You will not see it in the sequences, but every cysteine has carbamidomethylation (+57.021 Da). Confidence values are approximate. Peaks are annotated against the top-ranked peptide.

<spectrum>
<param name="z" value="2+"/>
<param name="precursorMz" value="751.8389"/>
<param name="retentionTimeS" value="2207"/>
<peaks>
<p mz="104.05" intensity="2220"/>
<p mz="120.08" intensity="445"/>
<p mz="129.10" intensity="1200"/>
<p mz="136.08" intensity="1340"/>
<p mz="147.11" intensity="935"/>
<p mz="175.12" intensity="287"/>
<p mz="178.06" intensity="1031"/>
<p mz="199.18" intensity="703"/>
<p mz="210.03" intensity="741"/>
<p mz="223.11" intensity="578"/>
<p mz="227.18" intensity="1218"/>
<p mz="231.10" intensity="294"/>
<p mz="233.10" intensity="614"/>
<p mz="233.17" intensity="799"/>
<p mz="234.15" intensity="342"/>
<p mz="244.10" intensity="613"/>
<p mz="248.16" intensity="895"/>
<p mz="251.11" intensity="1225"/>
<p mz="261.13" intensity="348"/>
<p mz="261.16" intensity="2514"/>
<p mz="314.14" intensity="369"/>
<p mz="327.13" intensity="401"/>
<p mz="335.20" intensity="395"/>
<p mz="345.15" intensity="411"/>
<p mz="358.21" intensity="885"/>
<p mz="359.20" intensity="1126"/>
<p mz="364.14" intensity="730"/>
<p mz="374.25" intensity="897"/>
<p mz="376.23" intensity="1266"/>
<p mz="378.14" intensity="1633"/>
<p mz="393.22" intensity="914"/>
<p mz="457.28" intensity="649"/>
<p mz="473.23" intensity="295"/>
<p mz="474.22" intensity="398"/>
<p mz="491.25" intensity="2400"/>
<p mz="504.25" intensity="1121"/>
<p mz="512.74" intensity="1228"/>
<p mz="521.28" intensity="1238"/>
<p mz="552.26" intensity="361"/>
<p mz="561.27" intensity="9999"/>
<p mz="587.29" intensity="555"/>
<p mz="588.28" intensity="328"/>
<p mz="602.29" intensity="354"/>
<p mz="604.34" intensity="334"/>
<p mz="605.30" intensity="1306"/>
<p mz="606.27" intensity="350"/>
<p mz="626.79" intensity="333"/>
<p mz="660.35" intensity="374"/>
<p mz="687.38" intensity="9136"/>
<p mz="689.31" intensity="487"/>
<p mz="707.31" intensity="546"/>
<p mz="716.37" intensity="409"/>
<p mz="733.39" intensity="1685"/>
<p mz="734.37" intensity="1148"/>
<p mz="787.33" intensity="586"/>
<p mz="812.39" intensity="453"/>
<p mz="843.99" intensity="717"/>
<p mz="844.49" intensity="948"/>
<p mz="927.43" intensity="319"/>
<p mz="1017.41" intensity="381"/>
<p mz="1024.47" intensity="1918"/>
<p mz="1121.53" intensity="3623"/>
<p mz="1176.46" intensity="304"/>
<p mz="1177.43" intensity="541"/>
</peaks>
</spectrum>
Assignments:
y(10) 2+	561.27
y(10)	1121.53
immonium M	104.05
y(9)	1024.47
immonium Y	136.08
y(9) 2+	512.74
b(2)	251.11
y(1)-H2O	129.10
y(1)	147.11
b(3)-H2O	364.14
b(2)-H2O	233.10
a(2)	223.11
y(7)	812.39
y(3)	335.20
y(10)-H2O 2+	552.26
y(2)	234.15
y(11) 2+	626.79
Candidates:
1. YSMPPDAQYDTSK (very high)
Theoretical neutral mass: 1501.6395 Da
Mass error: +15.8 ppm
Share of listed intensity explained: 38%
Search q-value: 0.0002
From protein: Arginine repressor (argR, A0A2R8A272)
Location: 62-74
Protein's organism: Carnobacterium divergens
Measured neutral mass: 1501.663 Da
Stretches of unproven order: Y1-S2, P5-D6, A7-D10

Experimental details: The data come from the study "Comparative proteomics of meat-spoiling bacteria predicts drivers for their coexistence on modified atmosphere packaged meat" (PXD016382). Conditions of this sample: material: bacterial cells; medium: meat simulation medium; time: exponential growth phase. The peptides result from digestion with trypsin. Fragmentation was carried out by HCD, with Q Exactive HF-X as the instrument.